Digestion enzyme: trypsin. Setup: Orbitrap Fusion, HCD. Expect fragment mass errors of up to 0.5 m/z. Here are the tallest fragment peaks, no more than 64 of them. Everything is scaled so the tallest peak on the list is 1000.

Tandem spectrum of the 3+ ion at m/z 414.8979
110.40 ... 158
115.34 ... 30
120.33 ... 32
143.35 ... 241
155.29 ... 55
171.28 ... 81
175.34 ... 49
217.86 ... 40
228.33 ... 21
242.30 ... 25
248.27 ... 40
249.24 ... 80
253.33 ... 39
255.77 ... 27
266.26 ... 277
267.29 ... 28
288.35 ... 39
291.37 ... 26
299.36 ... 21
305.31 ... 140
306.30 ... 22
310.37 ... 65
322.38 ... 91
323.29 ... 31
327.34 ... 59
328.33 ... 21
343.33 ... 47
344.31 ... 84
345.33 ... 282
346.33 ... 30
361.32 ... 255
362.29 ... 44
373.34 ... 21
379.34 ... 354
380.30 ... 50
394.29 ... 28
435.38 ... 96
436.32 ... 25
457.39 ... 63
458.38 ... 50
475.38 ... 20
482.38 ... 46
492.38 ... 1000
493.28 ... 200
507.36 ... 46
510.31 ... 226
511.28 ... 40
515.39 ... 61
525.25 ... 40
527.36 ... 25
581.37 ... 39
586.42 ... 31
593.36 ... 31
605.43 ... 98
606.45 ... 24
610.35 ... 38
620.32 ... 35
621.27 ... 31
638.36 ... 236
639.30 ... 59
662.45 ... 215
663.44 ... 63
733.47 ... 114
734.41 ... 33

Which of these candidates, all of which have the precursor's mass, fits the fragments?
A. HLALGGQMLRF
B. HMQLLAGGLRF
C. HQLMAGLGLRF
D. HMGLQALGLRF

(C)
Ion types: b and y; matched: 4 for A, 9 for B, 14 for C and 6 for D.

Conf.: 99%
Peak labels: 249.24 is b2-NH3, 266.26 is b2, 305.31 is y2-NH3, 322.38 is y2, 361.32 is b3-H2O, 379.34 is b3, 380.30 is b3 isotope, 435.38 is y3, 436.32 is y3 isotope, 475.38 is y4-NH3, 492.38 is y4, 510.31 is b4, 511.28 is b4 isotope, 581.37 is b5, 605.43 is y5, 606.45 is y5 isotope, 620.32 is b6-H2O, 638.36 is b6, 639.30 is b6 isotope, 662.45 is y6, 663.44 is y6 isotope, 733.47 is y7